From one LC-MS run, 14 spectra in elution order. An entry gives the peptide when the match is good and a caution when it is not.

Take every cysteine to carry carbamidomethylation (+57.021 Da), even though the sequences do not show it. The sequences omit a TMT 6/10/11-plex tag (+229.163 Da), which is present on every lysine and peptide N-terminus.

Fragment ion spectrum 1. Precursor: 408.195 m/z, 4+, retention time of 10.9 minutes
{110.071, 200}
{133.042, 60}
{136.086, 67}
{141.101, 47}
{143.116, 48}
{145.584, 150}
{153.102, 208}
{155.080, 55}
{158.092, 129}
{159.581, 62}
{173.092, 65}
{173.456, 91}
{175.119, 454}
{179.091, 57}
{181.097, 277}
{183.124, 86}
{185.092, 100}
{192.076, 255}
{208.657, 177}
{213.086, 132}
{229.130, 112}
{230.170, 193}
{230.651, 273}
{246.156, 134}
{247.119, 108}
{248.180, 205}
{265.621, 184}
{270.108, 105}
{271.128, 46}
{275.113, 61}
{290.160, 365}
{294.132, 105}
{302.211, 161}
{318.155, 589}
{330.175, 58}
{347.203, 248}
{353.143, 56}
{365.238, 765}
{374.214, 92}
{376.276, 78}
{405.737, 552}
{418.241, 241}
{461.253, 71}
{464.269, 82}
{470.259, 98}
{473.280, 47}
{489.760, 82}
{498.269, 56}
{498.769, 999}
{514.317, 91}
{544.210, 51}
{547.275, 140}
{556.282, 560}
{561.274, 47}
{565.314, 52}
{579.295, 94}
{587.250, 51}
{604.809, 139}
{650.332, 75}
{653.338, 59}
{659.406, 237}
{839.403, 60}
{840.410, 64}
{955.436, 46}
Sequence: unassigned

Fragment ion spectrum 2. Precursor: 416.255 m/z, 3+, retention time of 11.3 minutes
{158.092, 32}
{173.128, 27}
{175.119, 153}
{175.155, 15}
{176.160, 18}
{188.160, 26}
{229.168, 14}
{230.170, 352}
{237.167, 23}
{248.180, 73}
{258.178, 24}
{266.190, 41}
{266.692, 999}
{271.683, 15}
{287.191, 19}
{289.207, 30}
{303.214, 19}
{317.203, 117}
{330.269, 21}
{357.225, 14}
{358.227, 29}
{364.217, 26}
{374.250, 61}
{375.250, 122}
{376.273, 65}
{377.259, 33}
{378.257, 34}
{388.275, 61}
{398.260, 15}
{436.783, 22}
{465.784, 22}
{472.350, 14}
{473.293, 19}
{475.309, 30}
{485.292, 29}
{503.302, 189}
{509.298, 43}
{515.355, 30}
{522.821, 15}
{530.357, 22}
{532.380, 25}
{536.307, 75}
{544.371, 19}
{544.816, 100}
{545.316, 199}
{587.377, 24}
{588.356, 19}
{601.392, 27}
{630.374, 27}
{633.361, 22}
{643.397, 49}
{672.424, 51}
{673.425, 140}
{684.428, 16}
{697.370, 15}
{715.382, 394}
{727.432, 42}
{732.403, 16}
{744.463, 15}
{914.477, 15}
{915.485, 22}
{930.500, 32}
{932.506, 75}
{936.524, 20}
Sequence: SVSPDKR
Probability: 35%
Other contenders: something else, probability 65%
Annotation: y1-NH3+ 158.09, y1+ 175.12, tag ion 230.17, y2-NH3++ 258.18, y2++ 266.69, a1+ 289.21, b1+ 317.20, y4-NH3++ 364.22, a2+ 388.28, b2-H2O+ 398.26, y6++ 465.78, internal DK 473.29, a3+ 475.31, b3-H2O+ 485.29, b3+ 503.30, y2-NH3+ 515.36, y2+ 532.38, y3-NH3+ 630.37, b5-H2O+ 697.37, b5+ 715.38, y4-NH3+ 727.43, y4+ 744.46

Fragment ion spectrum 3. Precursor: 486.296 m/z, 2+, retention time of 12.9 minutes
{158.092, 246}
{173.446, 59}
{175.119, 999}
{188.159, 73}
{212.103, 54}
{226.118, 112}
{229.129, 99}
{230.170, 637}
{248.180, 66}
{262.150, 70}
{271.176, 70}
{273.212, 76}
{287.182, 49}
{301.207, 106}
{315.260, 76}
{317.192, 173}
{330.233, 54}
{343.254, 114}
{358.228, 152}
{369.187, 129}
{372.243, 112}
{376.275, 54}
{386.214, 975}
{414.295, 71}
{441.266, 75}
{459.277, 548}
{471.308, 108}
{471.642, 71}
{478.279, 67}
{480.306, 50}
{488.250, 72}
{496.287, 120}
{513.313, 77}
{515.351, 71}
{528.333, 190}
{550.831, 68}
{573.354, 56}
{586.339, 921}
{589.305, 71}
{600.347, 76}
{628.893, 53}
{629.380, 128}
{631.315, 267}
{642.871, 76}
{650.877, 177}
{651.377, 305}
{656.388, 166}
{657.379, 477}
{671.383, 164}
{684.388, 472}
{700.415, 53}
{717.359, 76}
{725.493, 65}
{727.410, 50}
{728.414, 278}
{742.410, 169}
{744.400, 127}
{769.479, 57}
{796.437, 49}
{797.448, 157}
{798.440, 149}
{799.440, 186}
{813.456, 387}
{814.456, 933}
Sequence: AASPQIR
Probability: 80%
Other contenders: something else, probability 20%
Annotation: y1-NH3+ 158.09, y1+ 175.12, tag ion 230.17, y2-NH3+ 271.18, a1+ 273.21, b1+ 301.21, b2+ 372.24, b3-H2O+ 441.27, b3+ 459.28, y4-NH3+ 496.29, y4+ 513.31, y5+ 600.35, a5+ 656.39, y6+ 671.38, b5+ 684.39

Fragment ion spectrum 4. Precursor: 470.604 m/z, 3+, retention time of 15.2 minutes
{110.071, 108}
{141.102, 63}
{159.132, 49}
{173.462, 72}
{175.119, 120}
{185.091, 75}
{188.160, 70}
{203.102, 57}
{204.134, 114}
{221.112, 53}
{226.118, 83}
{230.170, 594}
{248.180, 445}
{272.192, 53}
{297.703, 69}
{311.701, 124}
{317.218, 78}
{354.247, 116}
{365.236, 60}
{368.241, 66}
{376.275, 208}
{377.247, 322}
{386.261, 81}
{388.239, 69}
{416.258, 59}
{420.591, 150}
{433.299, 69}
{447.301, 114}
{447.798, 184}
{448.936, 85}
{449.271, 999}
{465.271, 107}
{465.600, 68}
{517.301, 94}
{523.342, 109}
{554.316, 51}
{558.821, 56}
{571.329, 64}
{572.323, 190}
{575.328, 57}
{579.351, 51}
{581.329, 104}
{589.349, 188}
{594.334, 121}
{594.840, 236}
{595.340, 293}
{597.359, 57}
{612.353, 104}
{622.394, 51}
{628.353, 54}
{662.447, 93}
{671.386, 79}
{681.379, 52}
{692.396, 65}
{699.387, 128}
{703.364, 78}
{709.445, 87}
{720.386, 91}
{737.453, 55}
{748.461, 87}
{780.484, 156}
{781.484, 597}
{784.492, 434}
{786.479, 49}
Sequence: M[Oxidation]ERPQFK
Probability: 60%
Other contenders: something else, probability 40%
Annotation: tag ion 230.17, y1+ 376.28, p-CH4SO+++ 449.27, y6++ 517.30, y2+ 523.34, y4+ 748.46

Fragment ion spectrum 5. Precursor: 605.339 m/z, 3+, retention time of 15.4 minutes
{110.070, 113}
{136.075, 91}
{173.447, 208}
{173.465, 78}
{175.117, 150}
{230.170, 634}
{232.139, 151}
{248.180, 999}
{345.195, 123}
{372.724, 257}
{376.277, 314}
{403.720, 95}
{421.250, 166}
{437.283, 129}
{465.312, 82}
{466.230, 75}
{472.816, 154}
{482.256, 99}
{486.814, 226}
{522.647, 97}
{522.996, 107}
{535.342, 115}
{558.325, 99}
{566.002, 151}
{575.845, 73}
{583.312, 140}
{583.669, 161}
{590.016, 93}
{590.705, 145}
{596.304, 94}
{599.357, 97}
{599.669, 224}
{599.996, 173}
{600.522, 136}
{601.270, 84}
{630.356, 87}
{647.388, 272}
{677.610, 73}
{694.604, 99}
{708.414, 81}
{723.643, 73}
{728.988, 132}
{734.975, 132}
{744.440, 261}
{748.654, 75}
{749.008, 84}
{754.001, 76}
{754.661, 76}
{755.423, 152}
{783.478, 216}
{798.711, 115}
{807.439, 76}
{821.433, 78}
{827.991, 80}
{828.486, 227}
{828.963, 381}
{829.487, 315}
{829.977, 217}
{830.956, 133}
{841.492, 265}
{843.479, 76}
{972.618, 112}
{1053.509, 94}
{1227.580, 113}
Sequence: none found

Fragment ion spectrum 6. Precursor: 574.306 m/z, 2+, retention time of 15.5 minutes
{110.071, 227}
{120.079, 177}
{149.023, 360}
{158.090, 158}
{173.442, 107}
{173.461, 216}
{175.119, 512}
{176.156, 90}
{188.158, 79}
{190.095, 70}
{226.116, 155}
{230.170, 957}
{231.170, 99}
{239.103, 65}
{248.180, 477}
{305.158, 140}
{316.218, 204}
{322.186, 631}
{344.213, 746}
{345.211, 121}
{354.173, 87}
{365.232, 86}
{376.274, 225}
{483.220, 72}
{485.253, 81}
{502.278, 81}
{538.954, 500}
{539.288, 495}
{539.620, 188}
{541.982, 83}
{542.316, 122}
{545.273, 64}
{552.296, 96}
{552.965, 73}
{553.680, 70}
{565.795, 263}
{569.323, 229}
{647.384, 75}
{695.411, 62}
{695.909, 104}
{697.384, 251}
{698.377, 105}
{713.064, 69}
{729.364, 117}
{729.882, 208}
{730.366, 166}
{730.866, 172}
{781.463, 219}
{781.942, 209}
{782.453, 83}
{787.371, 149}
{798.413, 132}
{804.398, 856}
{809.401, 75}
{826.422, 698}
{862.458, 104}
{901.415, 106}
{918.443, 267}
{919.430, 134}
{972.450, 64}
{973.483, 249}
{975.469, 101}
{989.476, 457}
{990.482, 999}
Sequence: NPQQEFR
Probability: 80%
Other contenders: something else, probability 20%
Annotation: F immonium 120.08, y1-NH3+ 158.09, y1+ 175.12, tag ion 230.17, y2-NH3+ 305.16, a1+ 316.22, y2+ 322.19, b1+ 344.21, y5++ 354.17, internal PQQE 483.22, b3-NH3+ 552.30, p-NH3++ 565.80, b3+ 569.32, b4+ 697.38, y6-NH3+ 787.37, y6+ 804.40, b5-NH3+ 809.40, b5+ 826.42, b6+ 973.48

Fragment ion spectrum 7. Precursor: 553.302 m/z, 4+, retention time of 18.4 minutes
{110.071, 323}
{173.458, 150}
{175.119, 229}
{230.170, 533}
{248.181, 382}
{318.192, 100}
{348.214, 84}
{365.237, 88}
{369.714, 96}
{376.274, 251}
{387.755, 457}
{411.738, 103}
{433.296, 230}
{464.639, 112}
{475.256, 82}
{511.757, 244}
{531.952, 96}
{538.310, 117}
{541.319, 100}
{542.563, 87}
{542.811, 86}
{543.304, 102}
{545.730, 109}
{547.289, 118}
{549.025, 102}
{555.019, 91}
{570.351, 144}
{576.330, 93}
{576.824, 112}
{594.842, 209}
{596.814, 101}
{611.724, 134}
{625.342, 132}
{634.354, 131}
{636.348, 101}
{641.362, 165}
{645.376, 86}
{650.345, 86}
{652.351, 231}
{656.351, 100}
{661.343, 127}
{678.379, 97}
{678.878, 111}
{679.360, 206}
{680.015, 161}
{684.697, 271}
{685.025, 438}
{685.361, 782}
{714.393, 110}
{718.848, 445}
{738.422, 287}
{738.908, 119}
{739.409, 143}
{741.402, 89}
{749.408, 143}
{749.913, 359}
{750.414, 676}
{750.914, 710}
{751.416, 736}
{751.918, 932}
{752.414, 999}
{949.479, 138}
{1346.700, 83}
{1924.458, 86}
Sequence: KCCDAVEDIKER
Probability: 95%
Other contenders: n/a
Elemental formula: C84[13C]12H163N22[15N]3O29S2
Annotation: y1+ 175.12, tag ion 230.17, y4++ 387.76, b4++ 511.76, y8++ 594.84, b6++ 596.81, b10+++ 636.35, y9++ 652.35, b11+++ 679.36, b8++ 718.85

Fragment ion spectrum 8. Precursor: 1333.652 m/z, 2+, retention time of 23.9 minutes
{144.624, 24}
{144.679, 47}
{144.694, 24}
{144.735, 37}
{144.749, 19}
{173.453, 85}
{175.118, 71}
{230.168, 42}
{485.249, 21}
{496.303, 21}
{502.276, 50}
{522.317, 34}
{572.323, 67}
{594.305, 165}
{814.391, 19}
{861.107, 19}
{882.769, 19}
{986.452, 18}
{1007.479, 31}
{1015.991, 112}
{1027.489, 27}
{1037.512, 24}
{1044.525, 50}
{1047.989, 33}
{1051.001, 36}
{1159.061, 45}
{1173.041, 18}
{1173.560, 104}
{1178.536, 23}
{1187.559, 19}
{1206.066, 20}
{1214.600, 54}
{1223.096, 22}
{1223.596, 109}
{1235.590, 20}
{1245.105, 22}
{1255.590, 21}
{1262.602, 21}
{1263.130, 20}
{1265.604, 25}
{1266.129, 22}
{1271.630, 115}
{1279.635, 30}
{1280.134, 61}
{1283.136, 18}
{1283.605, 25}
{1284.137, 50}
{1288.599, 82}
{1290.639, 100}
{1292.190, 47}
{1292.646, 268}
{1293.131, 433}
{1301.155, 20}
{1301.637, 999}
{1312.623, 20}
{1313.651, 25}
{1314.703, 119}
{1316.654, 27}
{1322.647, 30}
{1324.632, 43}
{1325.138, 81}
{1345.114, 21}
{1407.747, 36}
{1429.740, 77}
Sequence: no reliable match

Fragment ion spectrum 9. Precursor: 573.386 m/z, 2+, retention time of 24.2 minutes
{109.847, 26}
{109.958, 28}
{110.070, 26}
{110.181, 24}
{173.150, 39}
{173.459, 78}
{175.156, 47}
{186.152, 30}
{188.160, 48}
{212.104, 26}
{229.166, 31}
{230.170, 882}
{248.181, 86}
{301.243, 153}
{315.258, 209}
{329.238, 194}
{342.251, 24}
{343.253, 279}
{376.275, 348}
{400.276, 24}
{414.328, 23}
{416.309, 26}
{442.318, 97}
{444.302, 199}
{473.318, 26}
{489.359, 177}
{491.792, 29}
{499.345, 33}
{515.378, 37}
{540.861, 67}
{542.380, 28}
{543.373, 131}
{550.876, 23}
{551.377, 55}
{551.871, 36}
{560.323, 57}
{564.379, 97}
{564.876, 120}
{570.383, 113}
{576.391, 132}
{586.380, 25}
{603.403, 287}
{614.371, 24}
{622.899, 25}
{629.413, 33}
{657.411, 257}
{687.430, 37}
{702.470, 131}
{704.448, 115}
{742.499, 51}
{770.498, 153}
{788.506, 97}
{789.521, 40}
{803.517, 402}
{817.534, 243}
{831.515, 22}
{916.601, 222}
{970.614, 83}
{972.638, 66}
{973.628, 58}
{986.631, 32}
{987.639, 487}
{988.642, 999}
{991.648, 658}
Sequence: VIGASLK
Probability: 35%
Other contenders: VLGASLK, probability 35%; something else, probability 30%
I/L variants: identical fragment masses.
Annotation for the leading candidate: tag ion 230.17, a1+ 301.24, b1+ 329.24, y1+ 376.28, a2+ 414.33, b2+ 442.32, y2+ 489.36, b3+ 499.35, p-H2O++ 564.38, p-NH3++ 564.88, b4+ 570.38, y3+ 576.39, y4-H2O+ 629.41, b5+ 657.41, y5-NH3+ 687.43, y5+ 704.45, a6+ 742.50, b6+ 770.50, y6+ 817.53

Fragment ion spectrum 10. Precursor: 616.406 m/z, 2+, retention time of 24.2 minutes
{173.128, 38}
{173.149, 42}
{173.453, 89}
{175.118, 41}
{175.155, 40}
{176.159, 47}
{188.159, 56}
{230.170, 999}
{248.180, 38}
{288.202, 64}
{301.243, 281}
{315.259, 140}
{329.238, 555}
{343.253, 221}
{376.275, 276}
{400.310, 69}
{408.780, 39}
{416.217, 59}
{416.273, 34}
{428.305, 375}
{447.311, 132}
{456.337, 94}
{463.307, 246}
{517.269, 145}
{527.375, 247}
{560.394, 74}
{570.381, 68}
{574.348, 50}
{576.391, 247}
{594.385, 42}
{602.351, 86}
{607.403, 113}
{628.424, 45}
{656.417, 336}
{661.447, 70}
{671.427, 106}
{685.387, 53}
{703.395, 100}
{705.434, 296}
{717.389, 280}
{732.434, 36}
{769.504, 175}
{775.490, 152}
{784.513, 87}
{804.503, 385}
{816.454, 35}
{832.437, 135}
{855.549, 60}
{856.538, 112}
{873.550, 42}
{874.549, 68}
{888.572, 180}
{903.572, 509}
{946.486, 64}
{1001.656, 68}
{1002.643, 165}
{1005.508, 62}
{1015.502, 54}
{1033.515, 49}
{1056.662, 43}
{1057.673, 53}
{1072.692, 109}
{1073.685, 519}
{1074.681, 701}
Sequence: VVVELSK
Probability: 95%
Other contenders: n/a
Elemental formula: C51[13C]8H104N10[15N]2O15
Annotation: tag ion 230.17, a1+ 301.24, b1+ 329.24, y1+ 376.28, a2+ 400.31, b2+ 428.31, y2+ 463.31, b3+ 527.38, y3+ 576.39, p-H2O++ 607.40, a4+ 628.42, b4+ 656.42, y4+ 705.43, b5+ 769.50, y5+ 804.50, b6+ 856.54, y6+ 903.57

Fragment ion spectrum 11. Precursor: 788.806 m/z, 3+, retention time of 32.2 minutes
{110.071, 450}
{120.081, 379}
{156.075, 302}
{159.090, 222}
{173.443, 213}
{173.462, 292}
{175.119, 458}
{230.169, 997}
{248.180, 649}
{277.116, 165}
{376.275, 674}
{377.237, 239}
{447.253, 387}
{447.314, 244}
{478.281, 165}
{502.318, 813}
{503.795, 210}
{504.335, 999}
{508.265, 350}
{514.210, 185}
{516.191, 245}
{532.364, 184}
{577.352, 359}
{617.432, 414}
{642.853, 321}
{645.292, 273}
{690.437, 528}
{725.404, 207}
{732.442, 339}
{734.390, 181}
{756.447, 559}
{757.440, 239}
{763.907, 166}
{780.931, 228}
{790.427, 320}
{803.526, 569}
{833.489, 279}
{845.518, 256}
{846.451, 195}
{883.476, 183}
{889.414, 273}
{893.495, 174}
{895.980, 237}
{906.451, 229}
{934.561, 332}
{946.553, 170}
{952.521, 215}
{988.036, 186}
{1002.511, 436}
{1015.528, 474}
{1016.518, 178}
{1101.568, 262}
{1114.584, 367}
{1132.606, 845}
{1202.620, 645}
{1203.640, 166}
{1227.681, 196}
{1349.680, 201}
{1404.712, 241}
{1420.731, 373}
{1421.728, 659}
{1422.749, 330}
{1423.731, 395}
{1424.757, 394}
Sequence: NLLADHILNVNSTLLQK
Probability: 30%
Other contenders: something else, probability 70%
Annotation: H immonium 110.07, tag ion 230.17, y1+ 376.28, b6++ 447.25, b7++ 503.80, y2+ 504.34, b5+ 756.45, b6+ 893.50

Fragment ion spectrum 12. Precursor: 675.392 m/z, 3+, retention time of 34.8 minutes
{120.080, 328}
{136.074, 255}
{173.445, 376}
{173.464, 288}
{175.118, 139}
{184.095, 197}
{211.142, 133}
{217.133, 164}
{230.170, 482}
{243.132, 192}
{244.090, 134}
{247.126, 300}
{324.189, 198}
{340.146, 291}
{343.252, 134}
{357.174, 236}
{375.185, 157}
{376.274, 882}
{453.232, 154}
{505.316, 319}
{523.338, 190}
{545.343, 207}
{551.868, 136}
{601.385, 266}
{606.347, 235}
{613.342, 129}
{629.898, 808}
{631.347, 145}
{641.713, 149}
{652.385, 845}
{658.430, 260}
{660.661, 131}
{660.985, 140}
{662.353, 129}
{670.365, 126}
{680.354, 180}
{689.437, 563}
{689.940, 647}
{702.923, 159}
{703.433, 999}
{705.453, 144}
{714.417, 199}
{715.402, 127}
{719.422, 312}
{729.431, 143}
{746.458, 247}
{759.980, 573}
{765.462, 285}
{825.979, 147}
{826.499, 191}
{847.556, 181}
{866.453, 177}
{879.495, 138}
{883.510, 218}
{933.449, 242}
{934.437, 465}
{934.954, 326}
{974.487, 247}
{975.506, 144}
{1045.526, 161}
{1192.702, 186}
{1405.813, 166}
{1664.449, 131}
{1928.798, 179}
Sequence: none found

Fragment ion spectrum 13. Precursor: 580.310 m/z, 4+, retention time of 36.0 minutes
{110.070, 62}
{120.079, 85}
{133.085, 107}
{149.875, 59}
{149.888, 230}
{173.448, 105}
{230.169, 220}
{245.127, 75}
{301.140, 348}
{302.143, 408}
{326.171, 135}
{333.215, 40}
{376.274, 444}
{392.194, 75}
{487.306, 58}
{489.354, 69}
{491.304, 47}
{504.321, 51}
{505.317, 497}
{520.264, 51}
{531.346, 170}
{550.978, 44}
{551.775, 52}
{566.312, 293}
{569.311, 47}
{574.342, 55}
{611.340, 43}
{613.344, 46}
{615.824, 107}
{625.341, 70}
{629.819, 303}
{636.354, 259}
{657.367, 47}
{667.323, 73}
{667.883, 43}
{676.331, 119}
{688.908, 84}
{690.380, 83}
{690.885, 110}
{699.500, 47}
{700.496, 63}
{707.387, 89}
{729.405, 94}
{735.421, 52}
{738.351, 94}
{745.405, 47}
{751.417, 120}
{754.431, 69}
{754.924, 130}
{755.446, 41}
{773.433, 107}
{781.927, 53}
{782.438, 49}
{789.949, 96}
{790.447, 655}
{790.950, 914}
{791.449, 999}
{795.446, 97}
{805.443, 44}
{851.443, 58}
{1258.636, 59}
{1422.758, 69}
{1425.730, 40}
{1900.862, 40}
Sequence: not identified

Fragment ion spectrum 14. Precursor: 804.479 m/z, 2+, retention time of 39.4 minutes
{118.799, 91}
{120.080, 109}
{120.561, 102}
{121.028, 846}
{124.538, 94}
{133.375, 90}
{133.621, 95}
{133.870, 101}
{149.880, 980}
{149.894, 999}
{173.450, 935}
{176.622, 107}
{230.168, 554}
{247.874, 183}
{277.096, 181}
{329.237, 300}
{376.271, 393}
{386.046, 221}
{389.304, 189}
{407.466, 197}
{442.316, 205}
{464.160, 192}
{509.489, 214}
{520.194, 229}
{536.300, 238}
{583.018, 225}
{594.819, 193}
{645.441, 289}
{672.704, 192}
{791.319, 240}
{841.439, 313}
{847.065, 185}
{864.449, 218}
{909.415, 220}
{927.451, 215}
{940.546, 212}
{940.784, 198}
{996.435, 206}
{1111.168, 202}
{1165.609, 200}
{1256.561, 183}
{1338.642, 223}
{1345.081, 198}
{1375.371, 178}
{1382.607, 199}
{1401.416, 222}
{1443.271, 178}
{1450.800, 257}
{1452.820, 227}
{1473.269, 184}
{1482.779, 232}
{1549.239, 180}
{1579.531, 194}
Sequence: no reliable match

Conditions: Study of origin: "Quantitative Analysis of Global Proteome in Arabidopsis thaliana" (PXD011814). The specimen is from Arabidopsis thaliana. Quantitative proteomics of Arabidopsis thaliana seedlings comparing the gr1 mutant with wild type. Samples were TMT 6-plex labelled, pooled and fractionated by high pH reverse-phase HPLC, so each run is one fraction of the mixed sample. Recorded for this sample: material: seedling. Protein digestion was performed with trypsin. These are HCD spectra acquired on Q Exactive.